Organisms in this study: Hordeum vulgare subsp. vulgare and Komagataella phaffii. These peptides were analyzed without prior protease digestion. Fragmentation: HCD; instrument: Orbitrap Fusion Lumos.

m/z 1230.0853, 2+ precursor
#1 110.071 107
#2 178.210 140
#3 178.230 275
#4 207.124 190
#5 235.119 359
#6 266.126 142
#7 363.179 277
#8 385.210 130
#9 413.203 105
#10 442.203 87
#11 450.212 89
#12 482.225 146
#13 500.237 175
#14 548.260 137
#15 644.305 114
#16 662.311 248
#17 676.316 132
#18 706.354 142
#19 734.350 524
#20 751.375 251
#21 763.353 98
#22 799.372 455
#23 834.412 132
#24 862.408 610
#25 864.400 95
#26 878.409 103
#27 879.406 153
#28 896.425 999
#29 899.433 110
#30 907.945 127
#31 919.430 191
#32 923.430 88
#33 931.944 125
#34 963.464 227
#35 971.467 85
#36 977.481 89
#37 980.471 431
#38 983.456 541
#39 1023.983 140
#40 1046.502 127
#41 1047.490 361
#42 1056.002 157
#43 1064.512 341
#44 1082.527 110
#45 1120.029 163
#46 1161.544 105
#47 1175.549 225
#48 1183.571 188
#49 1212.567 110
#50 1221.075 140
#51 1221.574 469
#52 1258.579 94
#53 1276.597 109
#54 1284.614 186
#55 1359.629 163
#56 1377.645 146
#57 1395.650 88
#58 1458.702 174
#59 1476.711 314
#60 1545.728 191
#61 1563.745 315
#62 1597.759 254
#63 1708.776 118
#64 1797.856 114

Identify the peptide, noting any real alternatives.
[-17.0265]-QTTVSPHQGQQTTVSPHQGQQTT
ID confidence: 99%
Also possible: none

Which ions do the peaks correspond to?
110.07 = H immonium | 207.12 = internal-PH-CO | 235.12 = internal-PH | 266.13 = internal-HQ | 363.18 = internal-PHQ | 385.21 = a4 | 413.20 = b4 | 442.20 = internal-QGQQ | 450.21 = internal-SPHQ | 482.23 = b5-H2O | 500.24 = b5 | 548.26 = internal-PHQGQ | 644.31 = y6-H2O | 662.31 = y6 | 676.32 = internal-PHQGQQ | 706.35 = a7 | 734.35 = b7 | 799.37 = y7 | 834.41 = a8 | 862.41 = b8 | 878.41 = y8-H2O | 879.41 = y8-NH3 | 896.43 = y8 | 899.43 = b17++ | 919.43 = b9 | 923.43 = y17-NH3++ | 931.94 = y17++ | 963.46 = b18++ | 971.47 = y18-H2O++ | 980.47 = y18++ | 983.46 = y9 | 1023.98 = y19++ | 1047.49 = b10 | 1056.00 = b20++ | 1064.51 = y10-H2O | 1082.53 = y10 | 1120.03 = b21++ | 1161.54 = b22-H2O++ | 1175.55 = b11 | 1183.57 = y11 | 1221.08 = p-H2O++ | 1221.57 = p-NH3++ | 1258.58 = b12-H2O | 1276.60 = b12 | 1284.61 = y12 | 1359.63 = b13-H2O | 1377.65 = b13 | 1395.65 = y13-NH3 | 1458.70 = b14-H2O | 1476.71 = b14 | 1545.73 = b15-H2O | 1563.75 = b15 | 1597.76 = y15 | 1797.86 = b17

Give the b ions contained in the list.
b4, b5, b7, b8, b9, b10, b11, b12, b13, b14, b15, b17, b18, b20 and b21.